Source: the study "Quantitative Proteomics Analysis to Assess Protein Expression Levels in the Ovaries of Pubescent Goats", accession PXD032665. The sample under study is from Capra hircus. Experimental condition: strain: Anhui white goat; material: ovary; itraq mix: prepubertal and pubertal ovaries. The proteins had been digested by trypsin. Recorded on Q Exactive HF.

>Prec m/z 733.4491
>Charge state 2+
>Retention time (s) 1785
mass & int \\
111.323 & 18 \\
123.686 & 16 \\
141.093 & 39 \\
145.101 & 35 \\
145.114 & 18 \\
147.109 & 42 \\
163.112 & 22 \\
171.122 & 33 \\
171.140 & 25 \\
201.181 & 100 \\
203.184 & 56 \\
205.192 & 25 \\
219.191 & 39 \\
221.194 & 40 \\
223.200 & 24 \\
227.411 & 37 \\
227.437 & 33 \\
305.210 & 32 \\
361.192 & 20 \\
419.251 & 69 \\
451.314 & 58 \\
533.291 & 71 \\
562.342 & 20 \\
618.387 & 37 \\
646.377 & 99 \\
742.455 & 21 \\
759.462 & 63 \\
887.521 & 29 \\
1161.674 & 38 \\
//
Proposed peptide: [+304.2054]-NNLIQQK[+304.2054], probability 0.98
Elemental formula: C50[13C]14H112N18[15N]2O18; Monoisotopic mass: 1464.8874 Da; Precursor mass error: -2.5 ppm; Bonds covered: 6 of 6; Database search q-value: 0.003; Order taken from the database: none
Assigned peaks: 451.314: y1 +K[+304.2054]; 419.251: b1 +[+304.2054]-N; 533.291: b2 +N; 646.377: b3 +L; 759.462: b4 +I; 887.521: b5 +Q; 562.342: y2-NH3; 618.387: a3; 305.210: whole tag